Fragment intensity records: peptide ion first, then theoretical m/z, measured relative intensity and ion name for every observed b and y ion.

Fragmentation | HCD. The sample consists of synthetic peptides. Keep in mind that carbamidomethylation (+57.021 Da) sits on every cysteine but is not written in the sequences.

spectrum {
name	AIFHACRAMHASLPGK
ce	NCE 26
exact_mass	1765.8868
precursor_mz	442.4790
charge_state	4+
|Product m/z|Height|annotation|
|---:|---:|---:|
|147.113|90|y1|
|185.128|110|b2|
|204.134|20|y2|
|301.187|290|y3|
|399.192|50|b10^3+|
|414.271|50|y4|
|420.723|10|y8^2+|
|422.871|20|b11^3+|
|428.716|50|b7^2+|
|433.553|80|y12^3+|
|451.882|60|b12^3+|
|479.240|480|y13^3+|
|501.303|80|y5|
|528.263|999|y14^3+|
|529.755|40|b9^2+|
|540.293|70|b5|
|565.957|80|y15^3+|
|572.340|70|y6|
|598.284|120|b10^2+|
|614.308|120|y11^2+|
|633.803|60|b11^2+|
|649.826|260|y12^2+|
|677.319|60|b12^2+|
|718.356|20|y13^2+|
|733.861|20|b13^2+|
|1058.502|10|b9|
}

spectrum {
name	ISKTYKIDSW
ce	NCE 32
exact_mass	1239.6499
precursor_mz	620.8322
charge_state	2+
|Product m/z|Height|annotation|
|---:|---:|---:|
|201.123|250|b2|
|205.097|809|y1|
|292.129|639|y2|
|329.218|120|b3|
|407.156|60|y3|
|430.266|250|b4|
|520.774|539|y8^2+|
|564.290|639|y9^2+|
|648.335|490|y5|
|721.424|250|b6|
|811.398|569|y6|
|834.508|150|b7|
|912.446|999|y7|
|949.535|220|b8|
|1036.567|130|b9|
|1040.541|350|y8|
|1127.573|310|y9|
}

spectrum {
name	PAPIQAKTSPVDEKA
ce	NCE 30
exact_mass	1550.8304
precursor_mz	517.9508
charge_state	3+
|Product m/z|Height|annotation|
|---:|---:|---:|
|169.097|589|b2|
|218.150|210|y2|
|329.674|140|y6^2+|
|347.193|250|y3|
|373.190|40|y7^2+|
|507.293|50|b5|
|545.816|40|b11^2+|
|561.288|70|y5|
|587.309|210|y11^2+|
|603.330|160|b12^2+|
|643.851|90|y12^2+|
|658.341|220|y6|
|667.851|150|b13^2+|
|692.378|999|y13^2+|
|727.896|190|y14^2+|
|745.373|90|y7|
|846.420|180|y8|
|1045.552|60|y10|
}

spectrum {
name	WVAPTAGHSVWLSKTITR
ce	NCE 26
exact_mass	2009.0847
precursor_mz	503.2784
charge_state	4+
|Product m/z|Height|annotation|
|---:|---:|---:|
|286.155|148|b2|
|353.216|25|y6^2+|
|357.192|37|b3|
|389.251|25|y3|
|409.758|12|y7^2+|
|443.254|25|y11^3+|
|490.298|111|y4|
|502.798|456|y8^2+|
|519.623|62|y14^3+|
|551.974|765|y15^3+|
|575.653|999|y16^3+|
|595.848|62|y10^2+|
|608.676|123|y17^3+|
|618.393|25|y5|
|664.378|37|y11^2+|
|692.888|62|y12^2+|
|705.425|86|y6|
|728.407|86|y13^2+|
|778.931|148|y14^2+|
|827.457|160|y15^2+|
|1004.589|25|y8|
}